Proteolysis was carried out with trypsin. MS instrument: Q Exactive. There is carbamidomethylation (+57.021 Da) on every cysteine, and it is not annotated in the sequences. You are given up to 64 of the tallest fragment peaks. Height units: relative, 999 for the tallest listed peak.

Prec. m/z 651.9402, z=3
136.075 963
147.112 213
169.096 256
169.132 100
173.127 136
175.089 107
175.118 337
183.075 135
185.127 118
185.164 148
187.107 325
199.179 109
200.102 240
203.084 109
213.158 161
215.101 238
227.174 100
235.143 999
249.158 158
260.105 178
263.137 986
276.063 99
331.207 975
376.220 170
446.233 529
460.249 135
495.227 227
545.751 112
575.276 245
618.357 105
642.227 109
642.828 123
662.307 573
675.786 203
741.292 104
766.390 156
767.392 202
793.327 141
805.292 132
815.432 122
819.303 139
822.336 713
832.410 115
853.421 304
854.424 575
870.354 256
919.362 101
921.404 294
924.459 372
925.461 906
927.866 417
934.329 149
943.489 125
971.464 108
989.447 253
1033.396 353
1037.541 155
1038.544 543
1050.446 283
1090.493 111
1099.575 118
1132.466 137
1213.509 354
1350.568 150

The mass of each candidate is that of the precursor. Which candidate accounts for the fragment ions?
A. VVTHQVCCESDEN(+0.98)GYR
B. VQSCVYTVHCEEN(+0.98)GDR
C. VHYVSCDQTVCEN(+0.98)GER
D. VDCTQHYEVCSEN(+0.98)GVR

D: VDCTQHYEVCSEN(+0.98)GVR. b and y ions matched in the spectrum: 2 for A, 2 for B, 2 for C and 17 for D.

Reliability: confident
Fragment annotation:
- y3, 331.207
- imm Y, 136.075
- y7, 822.336
- y6, 662.307
- y4, 446.233
- y15++, 927.866
- y10, 1213.509
- b8, 1033.396
- y1, 175.118
- a2, 187.107
- y8, 921.404
- y9, 1050.446
- y14++, 870.354
- y5, 575.276
- b2, 215.101
- y11++, 675.786
- VC internal, 260.105
- y11, 1350.568
- b9, 1132.466
- b6, 741.292
- y15-NH3++, 919.362
- DC internal, 276.063